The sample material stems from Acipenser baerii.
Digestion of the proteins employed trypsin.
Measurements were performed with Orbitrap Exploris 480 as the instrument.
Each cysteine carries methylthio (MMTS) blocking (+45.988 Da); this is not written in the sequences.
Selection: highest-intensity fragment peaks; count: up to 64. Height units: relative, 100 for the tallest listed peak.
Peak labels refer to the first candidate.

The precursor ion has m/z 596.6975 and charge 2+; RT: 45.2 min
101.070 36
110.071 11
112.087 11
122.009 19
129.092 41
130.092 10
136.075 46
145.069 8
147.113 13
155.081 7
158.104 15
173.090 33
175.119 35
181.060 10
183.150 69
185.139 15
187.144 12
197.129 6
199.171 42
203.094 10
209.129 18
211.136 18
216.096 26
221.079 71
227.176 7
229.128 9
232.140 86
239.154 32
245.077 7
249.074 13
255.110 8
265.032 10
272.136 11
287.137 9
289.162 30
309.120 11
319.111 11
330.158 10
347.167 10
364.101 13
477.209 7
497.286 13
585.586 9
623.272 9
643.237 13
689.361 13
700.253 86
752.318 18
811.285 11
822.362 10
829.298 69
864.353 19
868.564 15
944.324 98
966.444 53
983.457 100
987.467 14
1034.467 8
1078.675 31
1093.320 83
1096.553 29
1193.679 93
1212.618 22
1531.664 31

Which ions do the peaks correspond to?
[(175.119, "y1 +R"), (232.140, "y2 +G"), (347.167, "y3 +D"), (643.237, "y5 +CF"), (700.253, "y6 +G"), (829.298, "y7 +E"), (944.324, "y8 +N[Deamidated]"), (1093.320, "y9 +C"), (249.074, "b2 +VC"), (364.101, "b3 +N[Deamidated]"), (477.209, "y4-NH3"), (811.285, "y7-H2O"), (221.079, "a2"), (112.087, "Imm-R-NH3")]

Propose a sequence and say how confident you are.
{"VCN[Deamidated]EGCFDGR": "near certain"}

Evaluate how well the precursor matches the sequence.
The mass error is -1.1 ppm, as the calculated m/z is 596.6981.

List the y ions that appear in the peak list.
y1, y2, y3, y5, y6, y7, y8 and y9.

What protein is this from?
ZP domain-containing protein (AOXY_G38735, A0AAD8CCW3, Acipenser oxyrinchus), residues 1403 to 1412 (other genes whose proteins hold it: 1).